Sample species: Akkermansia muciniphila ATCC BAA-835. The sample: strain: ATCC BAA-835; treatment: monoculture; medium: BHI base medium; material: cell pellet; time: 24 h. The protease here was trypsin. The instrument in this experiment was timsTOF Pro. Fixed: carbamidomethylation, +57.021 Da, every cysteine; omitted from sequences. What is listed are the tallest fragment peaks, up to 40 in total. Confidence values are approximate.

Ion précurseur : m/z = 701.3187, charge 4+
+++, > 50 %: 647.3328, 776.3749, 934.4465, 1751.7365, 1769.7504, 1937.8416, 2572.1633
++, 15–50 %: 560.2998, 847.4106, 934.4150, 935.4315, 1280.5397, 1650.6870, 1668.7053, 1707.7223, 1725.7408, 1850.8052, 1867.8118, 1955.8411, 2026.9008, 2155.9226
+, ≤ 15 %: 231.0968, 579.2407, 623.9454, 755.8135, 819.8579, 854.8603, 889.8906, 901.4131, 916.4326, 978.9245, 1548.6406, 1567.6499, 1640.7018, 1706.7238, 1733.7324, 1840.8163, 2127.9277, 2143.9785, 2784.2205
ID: TEGGNISLGDNSVLDGTTVSAESADLNK and a calcium ion in place of two protons (+37.947 Da), position not fixed by the fragments
Match probability: 40%
Could also be: other [60%]
Measured neutral mass: 2801.246 Da
Annotation: {"b18-H2O": 1751.7365, "y6": 647.3328, "y26": 2572.1633, "b18": 1769.7504, "y7": 776.3749, "b20-H2O": 1937.8416, "y9": 934.4465, "b22": 2155.9226, "y5": 560.2998, "b17": 1668.7053, "y8": 847.4106, "b21": 2026.9008, "b17-H2O": 1650.6870, "b20": 1955.8411, "b19-H2O": 1850.8052, "b16": 1567.6499, "y18-H2O": 1840.8163, "y21": 2143.9785, "b2": 231.0968, "y9-H2O": 916.4326, "a17": 1640.7018, "y19-NH3²⁺": 978.9245, "a22": 2127.9277}